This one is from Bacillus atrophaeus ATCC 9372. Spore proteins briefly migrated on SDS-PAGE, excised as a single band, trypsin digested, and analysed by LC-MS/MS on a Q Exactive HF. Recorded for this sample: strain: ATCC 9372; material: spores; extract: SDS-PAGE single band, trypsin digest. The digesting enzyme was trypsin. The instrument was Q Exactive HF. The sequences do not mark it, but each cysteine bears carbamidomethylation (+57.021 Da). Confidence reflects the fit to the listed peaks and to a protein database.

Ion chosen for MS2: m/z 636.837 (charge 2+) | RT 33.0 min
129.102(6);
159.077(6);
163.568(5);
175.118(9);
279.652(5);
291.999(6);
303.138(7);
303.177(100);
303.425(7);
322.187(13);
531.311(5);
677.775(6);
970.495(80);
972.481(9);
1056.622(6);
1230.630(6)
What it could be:
* SAAGEIIRGDQR - 90%
PTMs: none | Elemental formula: C51H89N19O19 | Intensity explained: 71% | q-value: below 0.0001 | Protein match: PTS system glucose-specific transporter subunit IICBA (BATR1942_04710, A0ABM5LVL4) | Protein's organism: Bacillus atrophaeus | Residues whose order the peaks leave open: S1-A2, A3-D10
Annotation:
b2	159.077
y1	175.118
y2	303.177
b10	970.495